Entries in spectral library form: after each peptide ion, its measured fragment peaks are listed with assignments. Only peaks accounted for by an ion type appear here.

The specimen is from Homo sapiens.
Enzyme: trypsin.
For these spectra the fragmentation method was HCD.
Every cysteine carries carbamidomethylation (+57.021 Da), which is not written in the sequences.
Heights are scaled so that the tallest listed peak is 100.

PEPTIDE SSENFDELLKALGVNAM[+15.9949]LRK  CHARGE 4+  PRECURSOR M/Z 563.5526
102.06;76 <imm. E>
120.08;100 <imm. F>
129.10;84 <y1-H2O>
147.08;77 <a2>
157.06;27 <b2-H2O>
157.13;12 <int(AL-CO)>
175.07;40 <b2>
185.13;16 <int(AL)>
189.09;28 <int(SE-CO)>
199.07;24 <int(SE-H2O)>
217.08;22 <int(SE)>
226.08;24 <int(EN-H2O)>
242.19;15 <int(LK)>
244.09;14 <int(EN)>
245.08;35 <int(DE)>
263.10;16 <int(FD)>
286.10;18 <b3-H2O>
358.16;27 <int(DEL)>
392.15;16 <int(FDE)>
416.30;13 <y3>
499.34;13 <y4-CH4SO>
544.82;16 <y10^2+>
570.37;18 <y5-CH4SO>
608.86;21 <y11^2+>
634.37;22 <y5>
665.41;15 <y12^2+>
684.42;38 <y6-CH4SO>
748.41;40 <y6>
840.50;43 <y8-CH4SO>
843.98;12 <y15^2+>
904.50;39 <y8>
953.59;19 <y9-CH4SO>
1017.59;17 <y9>
1024.63;27 <y10-CH4SO>
1088.63;23 <y10>
Assignment confidence: 0.99

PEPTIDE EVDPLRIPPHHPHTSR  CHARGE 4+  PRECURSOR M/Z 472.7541
175.12;10 <y1>
201.12;17 <a2>
211.11;16 <b2-H2O>
235.12;30 <int(PH)>
299.16;19 <y5^2+>
326.14;7 <b3-H2O>
358.68;10 <y6-H2O^2+>
363.20;9 <y3>
367.25;16 <int(PLR)>
367.69;14 <y6^2+>
386.97;10 <y13^4+>
387.22;7 <y13^4+ isotope>
436.22;8 <y7^2+>
484.74;16 <y8^2+>
500.26;10 <y4>
515.62;38 <y13^3+>
533.27;26 <y9^2+>
553.97;14 <y14^3+>
597.31;100 <y5>
692.37;34 <b6-H2O>
734.37;17 <y6>
805.46;10 <b7-H2O>
Assignment confidence: 0.99

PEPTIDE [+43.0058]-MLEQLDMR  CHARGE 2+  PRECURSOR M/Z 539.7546
147.06;34 <a1>
158.09;3 <y1-NH3>
175.05;60 <b1>
175.12;17 <y1>
215.14;9 <int(LE-CO)>
229.12;2 <int(LD)>
240.10;8 <int(EQ-H2O)>
243.13;9 <int(LE)>
258.11;6 <int(EQ)>
288.14;12 <b2>
289.13;8 <y2-NH3>
306.16;100 <y2>
322.66;3 <y5-H2O^2+>
353.18;2 <int(LEQ-H2O)>
357.18;3 <int(QLD)>
371.19;7 <int(LEQ)>
404.16;4 <y3-NH3>
417.18;3 <b3>
421.19;19 <y3>
517.25;5 <y4-NH3>
534.27;19 <y4>
644.32;8 <y5-H2O>
645.30;14 <y5-NH3>
662.33;47 <y5>
774.35;4 <y6-NH3>
791.37;69 <y6>
887.43;2 <y7-NH3>
904.46;49 <y7>
Assignment confidence: 0.99

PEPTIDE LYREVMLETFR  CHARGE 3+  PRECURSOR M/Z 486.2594
102.06;6 <imm. E>
104.05;26 <imm. M>
120.08;19 <imm. F>
136.08;11 <imm. Y>
175.12;33 <y1>
322.19;10 <y2>
423.24;56 <y3>
534.27;20 <y4-H2O>
552.28;100 <y4>
562.30;15 <b4>
590.81;14 <y9^2+>
633.37;18 <a5>
647.35;8 <y5-H2O>
661.37;58 <b5>
665.36;80 <y5>
672.34;31 <y10^2+>
764.41;15 <a6>
792.41;73 <b6>
796.40;16 <y6>
905.49;13 <b7>
Assignment confidence: 0.99

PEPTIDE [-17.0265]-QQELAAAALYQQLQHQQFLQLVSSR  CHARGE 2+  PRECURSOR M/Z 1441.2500
120.08;18 <imm. F>
136.08;18 <imm. Y>
175.12;40 <y1>
240.10;18 <b2>
349.18;67 <y3>
369.14;47 <b3>
448.25;17 <y4>
482.23;52 <b4>
553.26;91 <b5>
561.34;21 <y5>
624.30;90 <b6>
689.39;35 <y6>
695.34;100 <b7>
766.37;79 <b8>
802.48;36 <y7>
949.54;20 <y8>
1058.56;18 <y17^2+>
1205.66;41 <y10>
1342.71;80 <y11>
1432.73;60 <p-NH3^2+>
1470.78;55 <y12>
1583.86;21 <y13>
1711.91;20 <y14>
2003.06;45 <y16>
Assignment confidence: 0.99